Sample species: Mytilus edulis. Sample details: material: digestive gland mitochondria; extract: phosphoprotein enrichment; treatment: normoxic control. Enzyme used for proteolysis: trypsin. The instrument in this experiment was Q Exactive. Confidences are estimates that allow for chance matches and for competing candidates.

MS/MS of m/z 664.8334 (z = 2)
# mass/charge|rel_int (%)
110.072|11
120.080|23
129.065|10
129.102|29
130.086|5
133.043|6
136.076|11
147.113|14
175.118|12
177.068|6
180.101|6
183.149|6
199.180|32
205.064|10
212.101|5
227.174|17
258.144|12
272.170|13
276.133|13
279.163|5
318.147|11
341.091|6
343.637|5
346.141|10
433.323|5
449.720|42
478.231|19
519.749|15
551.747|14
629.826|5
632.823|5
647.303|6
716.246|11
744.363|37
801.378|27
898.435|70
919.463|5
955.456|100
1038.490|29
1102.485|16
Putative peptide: LLM(ox)GPGPSNSSPR
Estimated confidence: almost certain
Modifications: oxidation on M3; Formula: C55H93N17O19S; Monoisotopic mass: 1327.6554 Da; Share of listed intensity explained: 70%; Bonds covered: 8 of 12; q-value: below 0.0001; Protein's organism: Mytilus edulis; Order not fixed by the main ion series: S8-S11
Matched peaks: 175.118 y1; 177.068 int. M(ox)G-CO; 199.180 a2; 205.064 int. M(ox)G; 212.101 int. GPG; 227.174 b2; 272.170 y2; 318.147 int. LM(ox)G; 449.720 y9²⁺; 478.231 y10²⁺; 519.749 y11-CH4SO²⁺; 551.747 y11²⁺; 647.303 y6; 744.363 y7; 801.378 y8; 898.435 y9; 955.456 y10; 1038.490 y11-CH4SO; 1102.485 y11